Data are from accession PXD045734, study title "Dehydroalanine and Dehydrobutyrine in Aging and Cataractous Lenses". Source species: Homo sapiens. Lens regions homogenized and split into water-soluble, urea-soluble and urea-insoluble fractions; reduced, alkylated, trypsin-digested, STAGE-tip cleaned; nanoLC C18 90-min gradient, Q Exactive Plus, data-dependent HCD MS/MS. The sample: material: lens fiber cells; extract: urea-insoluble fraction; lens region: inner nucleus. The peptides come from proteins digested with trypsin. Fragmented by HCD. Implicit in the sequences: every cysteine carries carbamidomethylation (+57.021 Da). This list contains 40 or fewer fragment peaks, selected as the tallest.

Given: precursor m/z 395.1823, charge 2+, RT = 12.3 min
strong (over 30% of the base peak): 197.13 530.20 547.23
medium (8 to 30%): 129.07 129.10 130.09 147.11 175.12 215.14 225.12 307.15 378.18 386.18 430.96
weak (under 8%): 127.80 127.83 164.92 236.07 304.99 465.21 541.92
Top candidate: VPNGDCK, good, 90%
Modified residues: only the fixed ones; Elemental formula: C31H52N10O12S; Precursor error: +1.7 ppm; Intensity explained: 48%; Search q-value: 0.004; Source protein: Angio-associated migratory cell protein (AAMP, Q13685); Location: 203-209; Order not shown by the fragments: V1-P2, N3-D5
Ions assigned: y1-H2O (129.10), y1-NH3 (130.09), y1 (147.11), b2 (197.13), y2 (307.15), prec-H2O++ (386.18), b5-H2O (465.21)